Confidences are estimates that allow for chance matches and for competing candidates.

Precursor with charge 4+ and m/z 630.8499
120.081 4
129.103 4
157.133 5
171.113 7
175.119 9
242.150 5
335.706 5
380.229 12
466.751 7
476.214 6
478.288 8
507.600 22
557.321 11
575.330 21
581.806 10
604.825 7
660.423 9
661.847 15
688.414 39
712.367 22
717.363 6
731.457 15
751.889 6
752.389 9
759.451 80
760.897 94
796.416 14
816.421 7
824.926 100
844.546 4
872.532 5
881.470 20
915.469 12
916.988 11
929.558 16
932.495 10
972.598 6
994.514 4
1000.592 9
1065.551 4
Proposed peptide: RLGFTLAIGAPTNYLPLEDFRR, 99%
Calculated monoisotopic mass: 2519.3649 Da
Mass error: +2.2 ppm
Share of listed intensity explained: 94%
Cleavages seen: 12 of 21
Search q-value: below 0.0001
From protein: Ornithine carbamoyltransferase (arcB, B2UML6)
Interpreted peaks:
120.081 4 Imm-F
129.103 4 ?
157.133 5 ?
171.113 7 int. LG
175.119 9 y1
242.150 5 int. AIG
335.706 5 b6-H2O 2+
380.229 12 b7 2+
466.751 7 y7 2+
476.214 6 int. PTNY
478.288 8 y3
507.600 22 y12 3+
557.321 11 b5-H2O
575.330 21 b5
581.806 10 ?
604.825 7 y9 2+
660.423 9 a6
661.847 15 y10 2+
688.414 39 b6
712.367 22 y11 2+
717.363 6 ?
731.457 15 a7
751.889 6 y12-H2O 2+
752.389 9 y12-NH3 2+
759.451 80 b7
760.897 94 y12 2+
796.416 14 y13 2+
816.421 7 ?
824.926 100 y14 2+
844.546 4 a8
872.532 5 b8
881.470 20 y15 2+
915.469 12 y7-NH3
916.988 11 y16 2+
929.558 16 b9
932.495 10 y7
972.598 6 a10
994.514 4 ?
1000.592 9 b10
1065.551 4 ?

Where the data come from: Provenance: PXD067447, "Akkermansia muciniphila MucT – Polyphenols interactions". Derived from Akkermansia muciniphila ATCC BAA-835. Conditions of this sample: strain: MucT (ATCC BAA-835); material: cells; medium: basal medium; treatment: vehicle control; time: 21 h. Digestion protease: trypsin. Instrument: Orbitrap Exploris 480; fragmentation: HCD.